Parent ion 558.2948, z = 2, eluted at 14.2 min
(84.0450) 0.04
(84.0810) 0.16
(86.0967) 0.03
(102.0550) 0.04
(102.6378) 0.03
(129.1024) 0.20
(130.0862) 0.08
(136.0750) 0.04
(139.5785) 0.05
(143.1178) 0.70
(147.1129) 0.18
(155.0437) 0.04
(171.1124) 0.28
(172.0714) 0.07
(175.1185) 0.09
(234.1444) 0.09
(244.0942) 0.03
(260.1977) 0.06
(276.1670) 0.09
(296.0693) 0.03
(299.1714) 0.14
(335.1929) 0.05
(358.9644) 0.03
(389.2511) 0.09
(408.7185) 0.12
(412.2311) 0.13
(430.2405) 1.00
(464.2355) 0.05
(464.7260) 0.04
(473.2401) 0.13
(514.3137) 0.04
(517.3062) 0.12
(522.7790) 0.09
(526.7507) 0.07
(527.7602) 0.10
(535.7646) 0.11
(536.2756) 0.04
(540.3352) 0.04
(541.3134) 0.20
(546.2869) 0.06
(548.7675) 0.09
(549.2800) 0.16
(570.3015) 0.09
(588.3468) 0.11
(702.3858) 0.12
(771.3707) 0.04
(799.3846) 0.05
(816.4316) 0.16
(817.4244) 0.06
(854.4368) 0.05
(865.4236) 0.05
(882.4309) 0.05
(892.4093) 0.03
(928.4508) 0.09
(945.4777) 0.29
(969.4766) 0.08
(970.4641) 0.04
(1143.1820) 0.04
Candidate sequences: {"AVENRPNTSK": 0.99}
Modifications: none; Chemical formula: C45H78N16O17; Calculated monoisotopic mass: 1114.5731 Da; Error: +1.8 ppm; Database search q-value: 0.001; Precursor neutral mass: 1114.575 Da; Specificity: one end was not made by the enzyme; Residues whose order the peaks leave open: P6-N7
Identified fragments:
m/z 143.1178: a2
m/z 945.4777: y8
m/z 171.1124: b2
m/z 129.1024: y1-H2O
m/z 147.1129: y1
m/z 549.2800: prec-H2O^2+
m/z 816.4316: y7
m/z 84.0810: imm(K-NH3)
m/z 473.2401: y8^2+
m/z 408.7185: y7^2+
m/z 702.3858: y6
m/z 522.7790: y9^2+
m/z 928.4508: y8-NH3
m/z 570.3015: b5
m/z 234.1444: y2
m/z 130.0862: y1-NH3
m/z 969.4766: b9
m/z 546.2869: y5
m/z 335.1929: y3
m/z 865.4236: b8-NH3
m/z 882.4309: b8
m/z 464.2355: y8-H2O^2+
m/z 464.7260: y8-NH3^2+
m/z 84.0450: imm(E-H2O)
m/z 102.0550: imm(E)
m/z 244.0942: int. EN

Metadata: The sample under study is from Maribacter sp. MAR_2009_72. Protein digestion was performed with trypsin. Fragmentation: HCD; instrument: Q Exactive HF.